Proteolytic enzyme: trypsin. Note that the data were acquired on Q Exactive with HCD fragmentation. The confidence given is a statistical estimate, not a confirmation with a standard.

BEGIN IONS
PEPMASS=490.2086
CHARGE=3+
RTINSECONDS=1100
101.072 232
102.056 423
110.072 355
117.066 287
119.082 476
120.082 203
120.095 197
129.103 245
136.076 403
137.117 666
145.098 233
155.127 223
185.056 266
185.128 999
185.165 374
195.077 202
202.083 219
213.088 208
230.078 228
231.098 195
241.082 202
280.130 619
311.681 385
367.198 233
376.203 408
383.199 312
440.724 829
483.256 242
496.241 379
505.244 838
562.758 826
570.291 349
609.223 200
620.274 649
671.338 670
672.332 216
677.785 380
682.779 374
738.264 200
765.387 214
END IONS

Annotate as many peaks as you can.
185.128	y1
311.681	y5^2
376.203	y6^2
440.724	y7^2
505.244	y8^2
562.758	y9^2
620.274	y10^2
677.785	y11^2
230.078	b2
367.198	y6-18^2
496.241	y8-18^2
202.083	a2
102.056	immonium E

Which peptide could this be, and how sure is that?
NDDDEEEAAR[Label:13C(6)15N(4)]ER[Label:13C(6)15N(4)] (almost certain)

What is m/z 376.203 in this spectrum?
The signal at m/z 376.203 corresponds to y6^2, namely the last 6 residues (EAARER), charge 2+.

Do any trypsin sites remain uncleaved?
The peptide contains none.